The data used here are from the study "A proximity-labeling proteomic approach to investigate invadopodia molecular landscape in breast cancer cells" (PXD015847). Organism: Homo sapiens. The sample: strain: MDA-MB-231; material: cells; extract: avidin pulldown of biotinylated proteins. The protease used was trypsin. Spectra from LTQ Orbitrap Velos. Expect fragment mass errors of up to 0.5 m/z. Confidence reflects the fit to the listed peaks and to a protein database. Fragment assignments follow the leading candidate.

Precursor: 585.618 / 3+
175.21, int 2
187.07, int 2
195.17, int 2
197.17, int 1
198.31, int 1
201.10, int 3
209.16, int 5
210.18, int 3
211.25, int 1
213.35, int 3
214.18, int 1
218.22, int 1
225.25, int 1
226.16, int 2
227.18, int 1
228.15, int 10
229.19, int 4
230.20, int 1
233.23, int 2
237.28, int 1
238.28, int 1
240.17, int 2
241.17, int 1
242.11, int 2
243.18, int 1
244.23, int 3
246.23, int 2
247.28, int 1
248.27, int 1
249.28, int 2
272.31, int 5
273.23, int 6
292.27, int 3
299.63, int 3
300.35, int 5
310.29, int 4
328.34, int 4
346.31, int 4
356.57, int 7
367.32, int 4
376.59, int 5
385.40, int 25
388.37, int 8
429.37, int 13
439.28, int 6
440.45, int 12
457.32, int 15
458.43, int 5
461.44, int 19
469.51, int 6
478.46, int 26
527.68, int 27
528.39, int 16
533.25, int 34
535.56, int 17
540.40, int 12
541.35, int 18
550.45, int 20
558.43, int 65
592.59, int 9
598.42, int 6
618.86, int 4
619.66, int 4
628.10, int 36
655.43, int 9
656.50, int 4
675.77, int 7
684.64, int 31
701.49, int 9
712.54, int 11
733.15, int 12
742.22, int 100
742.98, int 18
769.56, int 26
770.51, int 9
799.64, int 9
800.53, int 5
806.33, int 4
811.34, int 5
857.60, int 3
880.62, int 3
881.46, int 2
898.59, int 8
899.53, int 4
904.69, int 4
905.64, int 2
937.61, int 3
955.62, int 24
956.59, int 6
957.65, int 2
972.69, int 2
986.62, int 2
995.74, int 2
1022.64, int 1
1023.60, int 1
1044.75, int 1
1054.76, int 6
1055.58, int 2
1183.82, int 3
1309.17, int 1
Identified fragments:
461.44: y4
598.42: y5
655.43: y6
328.34: y6++
712.54: y7
769.56: y8
385.40: y8++
898.59: y9
955.62: y10
478.46: y10++
1054.76: y11
1183.82: y12
592.59: y12++
628.10: y13++
684.64: y14++
742.22: y15++
273.23: b2
388.37: b3
701.49: b6
857.60: b8
429.37: b8++
986.62: b9
937.61: y10-H2O
733.15: y15-H2O++
527.68: y11++ or b16+++
656.50: y6 isotope
770.51: y8 isotope
899.53: y9 isotope
956.59: y10 isotope
1055.58: y11 isotope
Peptide: (cam)-SKDLAEVGEGGGHSQAR [favoured, 75%] / SK(cam)DLAEVGEGGGHSQAR [outside chance, 10%] / something else [outside chance, 15%]
Protein: 182 kDa tankyrase-1-binding protein (TNKS1BP1, Q9C0C2); Position in protein: 1235-1251; Organism: Homo sapiens